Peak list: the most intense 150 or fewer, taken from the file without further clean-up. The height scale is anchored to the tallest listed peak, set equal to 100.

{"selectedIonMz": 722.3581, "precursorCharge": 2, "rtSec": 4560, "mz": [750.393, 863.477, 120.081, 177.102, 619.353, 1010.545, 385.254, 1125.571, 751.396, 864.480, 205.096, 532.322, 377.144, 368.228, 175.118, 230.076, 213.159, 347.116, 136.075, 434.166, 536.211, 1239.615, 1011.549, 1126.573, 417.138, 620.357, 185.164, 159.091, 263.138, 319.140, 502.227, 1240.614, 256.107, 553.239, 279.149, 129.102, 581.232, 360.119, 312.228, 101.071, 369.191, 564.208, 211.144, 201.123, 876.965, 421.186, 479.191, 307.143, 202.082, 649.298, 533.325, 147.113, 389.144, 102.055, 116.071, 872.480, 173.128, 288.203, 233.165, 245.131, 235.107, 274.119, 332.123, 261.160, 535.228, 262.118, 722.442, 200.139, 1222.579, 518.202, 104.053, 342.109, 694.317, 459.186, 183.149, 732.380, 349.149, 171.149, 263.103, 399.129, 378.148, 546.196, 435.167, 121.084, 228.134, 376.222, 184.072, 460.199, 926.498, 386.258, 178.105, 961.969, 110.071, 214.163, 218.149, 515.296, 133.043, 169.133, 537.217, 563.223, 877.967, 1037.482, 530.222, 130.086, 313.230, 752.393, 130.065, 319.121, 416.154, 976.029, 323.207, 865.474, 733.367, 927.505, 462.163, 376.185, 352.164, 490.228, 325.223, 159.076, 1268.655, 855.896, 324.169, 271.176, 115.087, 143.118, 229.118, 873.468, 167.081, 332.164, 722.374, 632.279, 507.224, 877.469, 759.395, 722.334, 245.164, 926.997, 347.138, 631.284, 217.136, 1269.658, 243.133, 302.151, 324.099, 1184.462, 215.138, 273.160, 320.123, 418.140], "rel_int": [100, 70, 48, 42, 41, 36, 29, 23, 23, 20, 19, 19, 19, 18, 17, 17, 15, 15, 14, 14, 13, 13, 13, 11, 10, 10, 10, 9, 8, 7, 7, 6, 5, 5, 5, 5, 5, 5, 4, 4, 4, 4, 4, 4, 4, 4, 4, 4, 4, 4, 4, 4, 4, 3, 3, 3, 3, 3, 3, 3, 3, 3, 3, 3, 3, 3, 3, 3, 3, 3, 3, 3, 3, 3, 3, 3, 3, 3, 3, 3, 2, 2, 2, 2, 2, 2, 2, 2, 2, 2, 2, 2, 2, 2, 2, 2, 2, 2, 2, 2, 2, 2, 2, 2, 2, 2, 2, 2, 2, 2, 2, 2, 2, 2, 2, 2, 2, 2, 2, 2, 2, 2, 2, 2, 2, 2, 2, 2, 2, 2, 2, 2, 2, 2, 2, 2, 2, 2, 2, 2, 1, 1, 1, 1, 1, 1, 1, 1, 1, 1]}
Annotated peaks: 175.118 [y1] | 288.203 [y2] | 385.254 [y3] | 532.322 [y4] | 619.353 [y5] | 750.393 [y6] | 863.477 [y7] | 1010.545 [y8] | 1125.571 [y9] | 1239.615 [y10] | 205.096 [b2] | 319.140 [b3] | 434.166 [b4] | 581.232 [b5] | 694.317 [b6] | 271.176 [y2-NH3] | 368.228 [y3-NH3] | 515.296 [y4-NH3] | 732.380 [y6-H2O] | 733.367 [y6-NH3] | 1222.579 [y10-NH3] | 416.154 [b4-H2O] | 417.138 [b4-NH3] | 563.223 [b5-H2O] | 564.208 [b5-NH3] | 177.102 [a2] | 553.239 [a5] | 183.149 [internal PL-CO] | 202.082 [internal ND-CO] | 211.144 [internal PL] | 217.136 [internal IM-CO] | 230.076 [internal ND] | 233.165 [internal FI-CO] | 235.107 [internal SF] | 245.131 [internal IM] | 261.160 [internal FI] | 262.118 [internal FN] | 263.103 [internal DF] | 332.164 [internal IMS] | 376.185 [internal DFI] | 377.144 [internal FND] | 490.228 [internal NDFI] | 507.224 [internal DFIM] | 104.053 [immonium M] | 120.081 [immonium F] | 121.084 [immonium F isotope] | 178.105 [a2 isotope] | 378.148 [internal FND isotope] | 386.258 [y3 isotope] | 418.140 [b4-NH3 isotope] | 435.167 [b4 isotope] | 533.325 [y4 isotope] | 620.357 [y5 isotope] | 751.396 [y6 isotope] | 752.393 [y6 2nd isotope] | 864.480 [y7 isotope] | 1011.549 [y8 isotope] | 1126.573 [y9 isotope] | 1240.614 [y10 isotope]
Leading candidate: GFNDFIMSFPLR (prob. 99%)
Elemental formula: C68H98N16O17S
Matched intensity: 71%
Backbone bonds with an ion: 10 of 11
Protein: Myoferlin-like (LOC116304566, A0A6P8ISL3)
Residues: 1460-1471
Precursor neutral mass: 1442.702 Da
Residues whose order the peaks leave open: G1-F2

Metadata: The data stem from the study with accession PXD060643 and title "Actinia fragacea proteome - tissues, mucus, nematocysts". The sample was sourced from Actinia fragacea. The sample: material: nematocysts; extract: SDT buffer protein extract, trypsin digest. Peptides were generated by digestion with trypsin. Instrument of acquisition: Q Exactive HF.